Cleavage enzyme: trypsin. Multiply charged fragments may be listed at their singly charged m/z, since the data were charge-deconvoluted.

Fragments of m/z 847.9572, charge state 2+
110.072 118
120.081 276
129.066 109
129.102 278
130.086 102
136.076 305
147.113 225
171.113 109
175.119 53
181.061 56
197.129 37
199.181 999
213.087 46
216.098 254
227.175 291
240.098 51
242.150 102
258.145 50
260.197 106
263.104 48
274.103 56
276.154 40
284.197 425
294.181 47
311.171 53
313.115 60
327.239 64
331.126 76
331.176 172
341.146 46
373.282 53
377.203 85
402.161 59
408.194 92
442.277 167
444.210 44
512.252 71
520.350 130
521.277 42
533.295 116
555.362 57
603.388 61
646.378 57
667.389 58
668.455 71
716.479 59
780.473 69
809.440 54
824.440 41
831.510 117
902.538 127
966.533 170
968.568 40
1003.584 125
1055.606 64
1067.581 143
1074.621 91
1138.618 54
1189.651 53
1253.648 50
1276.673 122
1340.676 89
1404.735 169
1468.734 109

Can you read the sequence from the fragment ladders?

The precursor at m/z 847.9572, charge 2+, has a neutral mass of 1693.900 Da.

y ions in order from the C-terminus, measured from water plus a proton (19.018):
y1 147.113: +128.095 = K
y2 260.197: +113.084 = L/I
y3 373.282: +113.085 = L/I
y4 520.350: +147.068 = F
y5 667.389: +147.039 = M(+15.99)
y6 780.473: +113.084 = L/I
y? 966.533: +186.060 = a gap that could be W, or A + D, or E + G
y? 1067.581: +101.048 = T
y? 1138.618: +71.037 = A
y? 1253.648: +115.030 = D
y? 1340.676: +87.028 = S
y? 1468.734: +128.058 = a gap that could be Q, or A + G
From the final y ion to the whole peptide (MH+): 226.17 = a mass that would fit L/I + L/I

b series from the N-terminal end, starting value H+ (1.007):
b2 227.175: +226.168 = a mass that would fit L/I + L/I
b3 284.197: +57.022 = G

Given the precursor mass, the b ion at 284.197 and the y ion at 1340.676 break bonds that are 71.04 apart: A

So far the sequence reads (226.168 Da)GASDAT(186.060 Da)LM[Oxidation]FLLK, with masses in place of the unread parts. I and L are not distinguished.

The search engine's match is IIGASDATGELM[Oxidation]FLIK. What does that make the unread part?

II weighs 226.168, for the gap of 226.168.
GE weighs 186.064, for the gap of 186.060.
The peptide's calculated mass is 1693.896 Da.

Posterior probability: 99%
Fragment annotation:
Imm-F	120.081
internal GA	129.066
y1-18	129.102
y1-17	130.086
y1	147.113
internal IG	171.113
a2	199.181
internal GAS	216.098
b2	227.175
internal IGA	242.150
y2	260.197
internal ASD	274.103
b3	284.197
internal GASD	331.126
y3	373.282
internal LM[Oxidation]F	408.194
y4	520.350
internal LM[Oxidation]FL	521.277
y5-64	603.388
y5	667.389
y6	780.473
y8-64	902.538
y8	966.533
y9-64	1003.584
y9	1067.581
y10-64	1074.621
y10	1138.618
y11-64	1189.651
y11	1253.648
y12-64	1276.673
y12	1340.676
y14-64	1404.735
y14	1468.734